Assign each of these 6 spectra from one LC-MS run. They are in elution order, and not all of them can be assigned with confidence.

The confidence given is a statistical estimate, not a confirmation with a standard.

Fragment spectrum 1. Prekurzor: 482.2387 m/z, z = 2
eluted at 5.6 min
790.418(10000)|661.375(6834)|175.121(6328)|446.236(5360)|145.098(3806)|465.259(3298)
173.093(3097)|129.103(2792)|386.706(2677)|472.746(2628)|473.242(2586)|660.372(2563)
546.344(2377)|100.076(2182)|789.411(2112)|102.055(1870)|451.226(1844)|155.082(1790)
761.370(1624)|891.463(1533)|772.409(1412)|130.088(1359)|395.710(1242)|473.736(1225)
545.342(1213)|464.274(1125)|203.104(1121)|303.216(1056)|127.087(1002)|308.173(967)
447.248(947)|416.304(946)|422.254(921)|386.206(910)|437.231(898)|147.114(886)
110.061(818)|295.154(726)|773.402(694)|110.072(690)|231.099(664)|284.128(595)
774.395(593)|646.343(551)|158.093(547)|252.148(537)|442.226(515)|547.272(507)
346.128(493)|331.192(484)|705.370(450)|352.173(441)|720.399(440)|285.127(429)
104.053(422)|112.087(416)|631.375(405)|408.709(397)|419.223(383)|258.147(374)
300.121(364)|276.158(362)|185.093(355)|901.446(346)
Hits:
- TTDVAAEEK (prob. 90%)
PTMs: none | Elemental formula: C39H66N10O18 | Calculated monoisotopic mass: 962.4557 Da | Precursor mass error: +7.5 ppm | Explained intensity: 12% | Protein: GCN5-related N-acetyltransferase = DSM 18033 (DEACI_0344, A0A8S0W9B5)
Assignments:
790.418(10000) "n/a"|661.375(6834) "n/a"|175.121(6328) "n/a"|446.236(5360) "n/a"|145.098(3806) "n/a"|465.259(3298) "n/a"
173.093(3097) "n/a"|129.103(2792) "y1-H2O"|386.706(2677) "n/a"|472.746(2628) "n/a"|473.242(2586) "n/a"|660.372(2563) "n/a"
546.344(2377) "n/a"|100.076(2182) "n/a"|789.411(2112) "n/a"|102.055(1870) "immonium E"|451.226(1844) "n/a"|155.082(1790) "n/a"
761.370(1624) "y7"|891.463(1533) "n/a"|772.409(1412) "n/a"|130.088(1359) "y1-NH3"|395.710(1242) "n/a"|473.736(1225) "n/a"
545.342(1213) "n/a"|464.274(1125) "n/a"|203.104(1121) "b2"|303.216(1056) "n/a"|127.087(1002) "n/a"|308.173(967) "n/a"
447.248(947) "n/a"|416.304(946) "n/a"|422.254(921) "n/a"|386.206(910) "n/a"|437.231(898) "n/a"|147.114(886) "y1"
110.061(818) "n/a"|295.154(726) "n/a"|773.402(694) "n/a"|110.072(690) "n/a"|231.099(664) "n/a"|284.128(595) "n/a"
774.395(593) "n/a"|646.343(551) "y6"|158.093(547) "n/a"|252.148(537) "n/a"|442.226(515) "n/a"|547.272(507) "y5"
346.128(493) "n/a"|331.192(484) "n/a"|705.370(450) "n/a"|352.173(441) "n/a"|720.399(440) "n/a"|285.127(429) "n/a"
104.053(422) "n/a"|112.087(416) "n/a"|631.375(405) "n/a"|408.709(397) "n/a"|419.223(383) "n/a"|258.147(374) "y2-H2O"
300.121(364) "b3-H2O"|276.158(362) "y2"|185.093(355) "b2-H2O"|901.446(346) "n/a"

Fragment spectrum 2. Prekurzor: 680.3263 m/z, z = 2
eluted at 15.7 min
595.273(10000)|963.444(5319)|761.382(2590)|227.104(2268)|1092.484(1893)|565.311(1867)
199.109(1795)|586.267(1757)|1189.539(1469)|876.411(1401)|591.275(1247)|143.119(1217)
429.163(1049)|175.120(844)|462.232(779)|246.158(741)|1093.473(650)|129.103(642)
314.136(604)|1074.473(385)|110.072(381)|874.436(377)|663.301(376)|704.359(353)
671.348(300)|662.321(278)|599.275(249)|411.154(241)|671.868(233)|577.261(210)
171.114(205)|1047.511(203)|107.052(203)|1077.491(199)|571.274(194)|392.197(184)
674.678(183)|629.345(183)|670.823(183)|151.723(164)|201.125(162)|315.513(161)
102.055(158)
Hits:
- GLPESDGIESEAR (prob. 99%)
PTMs: none | Elemental formula: C55H90N16O24 | Calculated monoisotopic mass: 1358.6314 Da | Precursor mass error: +4.9 ppm | Explained intensity: 83% | Protein: Flagellar assembly protein FliH/Type III secretion system HrpE (DEACI_0268, A0A8S0XCZ6)
Assignments:
595.273(10000) "y11^2"|963.444(5319) "y9"|761.382(2590) "y7"|227.104(2268) "internal PE"|1092.484(1893) "y10"|565.311(1867) "n/a"
199.109(1795) "internal PE-CO"|586.267(1757) "y11-H2O^2"|1189.539(1469) "y11"|876.411(1401) "y8"|591.275(1247) "y5"|143.119(1217) "a2"
429.163(1049) "internal PESD"|175.120(844) "y1"|462.232(779) "y4"|246.158(741) "y2"|1093.473(650) "n/a"|129.103(642) "n/a"
314.136(604) "internal PES"|1074.473(385) "y10-H2O"|110.072(381) "n/a"|874.436(377) "n/a"|663.301(376) "n/a"|704.359(353) "y6"
671.348(300) "n/a"|662.321(278) "n/a"|599.275(249) "b6"|411.154(241) "n/a"|671.868(233) "n/a"|577.261(210) "n/a"
171.114(205) "b2"|1047.511(203) "n/a"|107.052(203) "n/a"|1077.491(199) "n/a"|571.274(194) "a6"|392.197(184) "n/a"
674.678(183) "n/a"|629.345(183) "n/a"|670.823(183) "n/a"|151.723(164) "n/a"|201.125(162) "n/a"|315.513(161) "n/a"
102.055(158) "immonium E"

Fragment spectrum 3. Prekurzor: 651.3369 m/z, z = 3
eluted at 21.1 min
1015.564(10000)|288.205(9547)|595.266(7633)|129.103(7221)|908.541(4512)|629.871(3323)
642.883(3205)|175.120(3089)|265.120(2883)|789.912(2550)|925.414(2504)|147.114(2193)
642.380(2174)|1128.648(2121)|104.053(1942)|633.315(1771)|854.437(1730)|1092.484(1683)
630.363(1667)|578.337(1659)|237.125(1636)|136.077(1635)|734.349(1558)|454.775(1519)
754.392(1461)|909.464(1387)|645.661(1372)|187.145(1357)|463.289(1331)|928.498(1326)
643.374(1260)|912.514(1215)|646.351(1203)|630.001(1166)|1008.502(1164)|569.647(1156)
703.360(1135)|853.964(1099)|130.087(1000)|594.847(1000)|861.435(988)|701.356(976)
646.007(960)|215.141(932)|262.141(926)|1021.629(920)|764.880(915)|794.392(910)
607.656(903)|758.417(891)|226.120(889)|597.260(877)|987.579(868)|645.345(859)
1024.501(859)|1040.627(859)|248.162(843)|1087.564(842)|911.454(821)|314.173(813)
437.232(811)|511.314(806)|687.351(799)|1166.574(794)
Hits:
- MNKAELVAAVAEKTDM[+15.9949]SK (prob. 99%)
PTMs: oxidation on M16 | Elemental formula: C81H142N22O29S2 | Calculated monoisotopic mass: 1950.9754 Da | Precursor mass error: +6.9 ppm | Explained intensity: 25% | Protein: Bacterial DNA-binding protein (DEACI_0534, A0A8S0X396)
Assignments:
1015.564(10000) "n/a"|288.205(9547) "n/a"|595.266(7633) "n/a"|129.103(7221) "y1-H2O"|908.541(4512) "n/a"|629.871(3323) "n/a"
642.883(3205) "n/a"|175.120(3089) "n/a"|265.120(2883) "n/a"|789.912(2550) "y15^2"|925.414(2504) "n/a"|147.114(2193) "y1"
642.380(2174) "n/a"|1128.648(2121) "n/a"|104.053(1942) "immonium M"|633.315(1771) "y12^2"|854.437(1730) "n/a"|1092.484(1683) "n/a"
630.363(1667) "n/a"|578.337(1659) "n/a"|237.125(1636) "n/a"|136.077(1635) "n/a"|734.349(1558) "n/a"|454.775(1519) "n/a"
754.392(1461) "y14^2"|909.464(1387) "n/a"|645.661(1372) "p-NH3^3"|187.145(1357) "n/a"|463.289(1331) "n/a"|928.498(1326) "b9"
643.374(1260) "n/a"|912.514(1215) "n/a"|646.351(1203) "n/a"|630.001(1166) "p-CH4SO^3"|1008.502(1164) "n/a"|569.647(1156) "n/a"
703.360(1135) "n/a"|853.964(1099) "y16^2"|130.087(1000) "y1-NH3"|594.847(1000) "n/a"|861.435(988) "y8-CH4SO"|701.356(976) "n/a"
646.007(960) "n/a"|215.141(932) "n/a"|262.141(926) "n/a"|1021.629(920) "n/a"|764.880(915) "n/a"|794.392(910) "n/a"
607.656(903) "y17^3"|758.417(891) "n/a"|226.120(889) "n/a"|597.260(877) "y5"|987.579(868) "n/a"|645.345(859) "p-H2O^3"
1024.501(859) "y9"|1040.627(859) "n/a"|248.162(843) "n/a"|1087.564(842) "n/a"|911.454(821) "b9-NH3"|314.173(813) "n/a"
437.232(811) "n/a"|511.314(806) "n/a"|687.351(799) "b6"|1166.574(794) "y11"

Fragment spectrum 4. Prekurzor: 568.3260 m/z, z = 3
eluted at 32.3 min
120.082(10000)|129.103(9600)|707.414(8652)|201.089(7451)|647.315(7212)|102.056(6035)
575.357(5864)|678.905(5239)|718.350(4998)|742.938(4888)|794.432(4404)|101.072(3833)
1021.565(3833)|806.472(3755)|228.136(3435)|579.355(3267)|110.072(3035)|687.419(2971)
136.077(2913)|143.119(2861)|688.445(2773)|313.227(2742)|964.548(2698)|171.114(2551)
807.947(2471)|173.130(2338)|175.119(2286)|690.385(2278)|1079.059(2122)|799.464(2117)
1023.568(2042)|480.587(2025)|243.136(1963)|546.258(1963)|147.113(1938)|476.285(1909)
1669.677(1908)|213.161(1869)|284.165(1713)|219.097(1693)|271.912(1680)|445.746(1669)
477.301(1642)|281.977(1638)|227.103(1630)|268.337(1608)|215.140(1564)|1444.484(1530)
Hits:
- KLAYVLEAIRQAQEA (prob. 99%)
PTMs: none | Elemental formula: C76H127N21O23 | Calculated monoisotopic mass: 1701.9414 Da | Precursor mass error: +8.7 ppm | Explained intensity: 33% | Protein: Large ribosomal subunit protein uL10 (rplJ, A0A8S0WWA0)
Assignments:
120.082(10000) "n/a"|129.103(9600) "n/a"|707.414(8652) "n/a"|201.089(7451) "y2-H2O"|647.315(7212) "n/a"|102.056(6035) "immonium E"
575.357(5864) "b5"|678.905(5239) "b12^2"|718.350(4998) "n/a"|742.938(4888) "b13^2"|794.432(4404) "n/a"|101.072(3833) "immonium Q"
1021.565(3833) "n/a"|806.472(3755) "n/a"|228.136(3435) "n/a"|579.355(3267) "b10^2"|110.072(3035) "n/a"|687.419(2971) "n/a"
136.077(2913) "immonium Y"|143.119(2861) "n/a"|688.445(2773) "b6"|313.227(2742) "b3"|964.548(2698) "n/a"|171.114(2551) "n/a"
807.947(2471) "n/a"|173.130(2338) "n/a"|175.119(2286) "n/a"|690.385(2278) "n/a"|1079.059(2122) "n/a"|799.464(2117) "b7-H2O"
1023.568(2042) "n/a"|480.587(2025) "n/a"|243.136(1963) "n/a"|546.258(1963) "y5"|147.113(1938) "n/a"|476.285(1909) "b4"
1669.677(1908) "n/a"|213.161(1869) "n/a"|284.165(1713) "n/a"|219.097(1693) "y2"|271.912(1680) "n/a"|445.746(1669) "n/a"
477.301(1642) "n/a"|281.977(1638) "n/a"|227.103(1630) "n/a"|268.337(1608) "n/a"|215.140(1564) "n/a"|1444.484(1530) "n/a"

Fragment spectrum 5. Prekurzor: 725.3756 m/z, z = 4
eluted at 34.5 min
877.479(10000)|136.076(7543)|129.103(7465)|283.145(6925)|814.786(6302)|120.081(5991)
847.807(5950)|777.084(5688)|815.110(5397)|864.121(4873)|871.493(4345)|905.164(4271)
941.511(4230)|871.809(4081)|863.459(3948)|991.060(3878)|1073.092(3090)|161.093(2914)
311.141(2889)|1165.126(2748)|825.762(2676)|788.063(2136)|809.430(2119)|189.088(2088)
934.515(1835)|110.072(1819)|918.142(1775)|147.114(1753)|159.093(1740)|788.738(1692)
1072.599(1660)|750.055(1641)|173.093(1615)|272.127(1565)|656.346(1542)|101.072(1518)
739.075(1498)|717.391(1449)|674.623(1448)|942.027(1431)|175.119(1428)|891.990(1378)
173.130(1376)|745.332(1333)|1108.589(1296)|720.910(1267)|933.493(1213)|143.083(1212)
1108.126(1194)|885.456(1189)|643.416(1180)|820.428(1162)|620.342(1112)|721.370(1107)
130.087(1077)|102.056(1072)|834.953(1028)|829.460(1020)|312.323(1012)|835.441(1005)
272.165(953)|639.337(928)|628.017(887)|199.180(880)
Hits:
- FYLLDTHYRSPLDFDDEKLALAQK (prob. 90%)
PTMs: none | Elemental formula: C134H200N32O40 | Calculated monoisotopic mass: 2897.4600 Da | Precursor mass error: +4.6 ppm | Explained intensity: 31% | Protein: Cysteine--tRNA ligase (cysS, A0A8S0WEF5)
Assignments:
877.479(10000) "n/a"|136.076(7543) "immonium Y"|129.103(7465) "y1-H2O"|283.145(6925) "a2"|814.786(6302) "n/a"|120.081(5991) "immonium F"
847.807(5950) "n/a"|777.084(5688) "n/a"|815.110(5397) "n/a"|864.121(4873) "n/a"|871.493(4345) "n/a"|905.164(4271) "n/a"
941.511(4230) "n/a"|871.809(4081) "n/a"|863.459(3948) "y22^3"|991.060(3878) "n/a"|1073.092(3090) "n/a"|161.093(2914) "n/a"
311.141(2889) "b2"|1165.126(2748) "n/a"|825.762(2676) "y21^3"|788.063(2136) "y20^3"|809.430(2119) "n/a"|189.088(2088) "n/a"
934.515(1835) "n/a"|110.072(1819) "immonium H"|918.142(1775) "b23^3"|147.114(1753) "y1"|159.093(1740) "n/a"|788.738(1692) "n/a"
1072.599(1660) "n/a"|750.055(1641) "n/a"|173.093(1615) "n/a"|272.127(1565) "n/a"|656.346(1542) "n/a"|101.072(1518) "immonium Q"
739.075(1498) "n/a"|717.391(1449) "n/a"|674.623(1448) "n/a"|942.027(1431) "n/a"|175.119(1428) "n/a"|891.990(1378) "n/a"
173.130(1376) "n/a"|745.332(1333) "n/a"|1108.589(1296) "n/a"|720.910(1267) "n/a"|933.493(1213) "n/a"|143.083(1212) "n/a"
1108.126(1194) "n/a"|885.456(1189) "n/a"|643.416(1180) "y6"|820.428(1162) "n/a"|620.342(1112) "n/a"|721.370(1107) "n/a"
130.087(1077) "y1-NH3"|102.056(1072) "immonium E"|834.953(1028) "n/a"|829.460(1020) "n/a"|312.323(1012) "n/a"|835.441(1005) "n/a"
272.165(953) "n/a"|639.337(928) "y11^2"|628.017(887) "n/a"|199.180(880) "n/a"

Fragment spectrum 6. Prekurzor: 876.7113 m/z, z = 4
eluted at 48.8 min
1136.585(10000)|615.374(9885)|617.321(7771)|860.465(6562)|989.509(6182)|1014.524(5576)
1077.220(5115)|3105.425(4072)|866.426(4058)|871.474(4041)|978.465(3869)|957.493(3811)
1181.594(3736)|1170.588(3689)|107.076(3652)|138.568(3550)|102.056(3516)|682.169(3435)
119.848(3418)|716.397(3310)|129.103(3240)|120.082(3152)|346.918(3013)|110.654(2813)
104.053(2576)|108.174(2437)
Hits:
- FGSPLITNDGVTIAREIELEDPFENMGAQLVK (prob. 60%)
- none of these (prob. 40%)
Assignments:
1136.585(10000) "y10"|615.374(9885) "y6"|617.321(7771) "y11^2"|860.465(6562) "y8"|989.509(6182) "y9"|1014.524(5576) "n/a"
1077.220(5115) "n/a"|3105.425(4072) "n/a"|866.426(4058) "n/a"|871.474(4041) "n/a"|978.465(3869) "n/a"|957.493(3811) "b18^2"
1181.594(3736) "n/a"|1170.588(3689) "n/a"|107.076(3652) "n/a"|138.568(3550) "n/a"|102.056(3516) "immonium E"|682.169(3435) "n/a"
119.848(3418) "n/a"|716.397(3310) "b7"|129.103(3240) "y1-H2O"|120.082(3152) "immonium F"|346.918(3013) "n/a"|110.654(2813) "n/a"
104.053(2576) "immonium M"|108.174(2437) "n/a"

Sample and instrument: The sample is from Acididesulfobacillus acetoxydans. Conditions of this sample: strain: DSM 29876; material: cells; medium: anoxic basal medium with glycerol and yeast extract; time: mid-exponential phase; treatment: nitrate as electron acceptor (20 mM nitrate). Peptides were generated by digestion with trypsin. Instrument and fragmentation method: Orbitrap Exploris 480, HCD.